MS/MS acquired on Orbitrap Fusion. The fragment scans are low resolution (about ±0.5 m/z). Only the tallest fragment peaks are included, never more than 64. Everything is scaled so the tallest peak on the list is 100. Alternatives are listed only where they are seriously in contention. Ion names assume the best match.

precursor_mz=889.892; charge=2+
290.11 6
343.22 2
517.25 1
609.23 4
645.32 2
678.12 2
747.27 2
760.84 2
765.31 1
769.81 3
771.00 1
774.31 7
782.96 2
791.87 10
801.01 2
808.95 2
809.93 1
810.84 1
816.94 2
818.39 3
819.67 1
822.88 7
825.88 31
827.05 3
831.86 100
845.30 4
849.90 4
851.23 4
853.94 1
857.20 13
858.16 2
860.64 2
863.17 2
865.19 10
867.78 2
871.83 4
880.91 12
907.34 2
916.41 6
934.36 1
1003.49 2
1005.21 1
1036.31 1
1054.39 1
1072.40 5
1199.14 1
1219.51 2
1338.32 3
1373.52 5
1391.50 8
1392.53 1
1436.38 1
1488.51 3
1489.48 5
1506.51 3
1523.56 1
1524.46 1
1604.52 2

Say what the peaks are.
y2 at 290.11, b3 at 517.25, y5 at 609.23, b4 at 645.32, y6-H3PO4 at 678.12, y7-H3PO4 at 765.31, b5 at 774.31, parent-H2O²⁺ at 880.91, y9-H3PO4 at 907.34, b7 at 916.41, b8 at 1003.49, y10-H3PO4 at 1036.31, b9-H3PO4 at 1072.40, b10-H3PO4 at 1219.51, b12-H3PO4 at 1391.50, b12-H3PO4 M+1 at 1392.53, b12 at 1489.48, b13-H3PO4 at 1506.51, b13 at 1604.52

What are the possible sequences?
[TMT6plex]-LSSQEAASS[Phospho]FGDDR (strong, 95%)